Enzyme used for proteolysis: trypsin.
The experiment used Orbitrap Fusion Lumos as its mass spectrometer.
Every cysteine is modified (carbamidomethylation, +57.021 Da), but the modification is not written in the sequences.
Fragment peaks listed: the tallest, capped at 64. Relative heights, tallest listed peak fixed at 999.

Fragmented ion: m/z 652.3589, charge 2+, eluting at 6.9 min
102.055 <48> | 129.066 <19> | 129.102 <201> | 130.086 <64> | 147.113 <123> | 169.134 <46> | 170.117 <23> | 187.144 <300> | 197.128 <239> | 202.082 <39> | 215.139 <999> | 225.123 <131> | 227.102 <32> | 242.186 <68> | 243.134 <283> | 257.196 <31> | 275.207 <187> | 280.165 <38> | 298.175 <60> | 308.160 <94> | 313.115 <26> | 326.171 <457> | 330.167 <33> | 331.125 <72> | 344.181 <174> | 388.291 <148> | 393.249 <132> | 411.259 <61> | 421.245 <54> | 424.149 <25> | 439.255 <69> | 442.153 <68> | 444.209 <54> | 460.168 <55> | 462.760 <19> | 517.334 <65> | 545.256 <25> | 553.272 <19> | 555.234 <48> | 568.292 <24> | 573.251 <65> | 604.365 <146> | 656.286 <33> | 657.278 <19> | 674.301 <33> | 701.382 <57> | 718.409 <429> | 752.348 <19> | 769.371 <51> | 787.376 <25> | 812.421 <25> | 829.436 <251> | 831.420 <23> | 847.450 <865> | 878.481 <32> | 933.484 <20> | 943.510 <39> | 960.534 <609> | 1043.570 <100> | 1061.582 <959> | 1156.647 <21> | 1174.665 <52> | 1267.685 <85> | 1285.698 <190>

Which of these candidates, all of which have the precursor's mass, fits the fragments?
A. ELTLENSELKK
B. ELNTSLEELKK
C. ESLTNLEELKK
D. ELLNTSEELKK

A
Matched ions (b and y): 13 for A, 9 for B, 8 for C and 8 for D.

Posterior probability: 99%
Peak annotations: 102.055 a1, 129.102 y1-H2O, 130.086 y1-NH3, 147.113 y1, 202.082 NS internal, 215.139 a2, 225.123 b2-H2O, 242.186 LK internal, 243.134 b2, 257.196 y2-H2O, 275.207 y2, 313.115 ENS-H2O internal, 326.171 b3-H2O, 330.167 SEL internal, 331.125 ENS internal, 344.181 b3, 388.291 y3, 439.255 b4-H2O, 444.209 LENS internal, 460.168 ENSE internal, 517.334 y4, 568.292 b5-H2O, 604.365 y5, 701.382 y6-NH3, 718.409 y6, 769.371 b7-H2O, 787.376 b7, 829.436 y7-H2O, 847.450 y7, 943.510 y8-NH3, 960.534 y8, 1043.570 y9-H2O, 1061.582 y9, 1156.647 y10-H2O, 1174.665 y10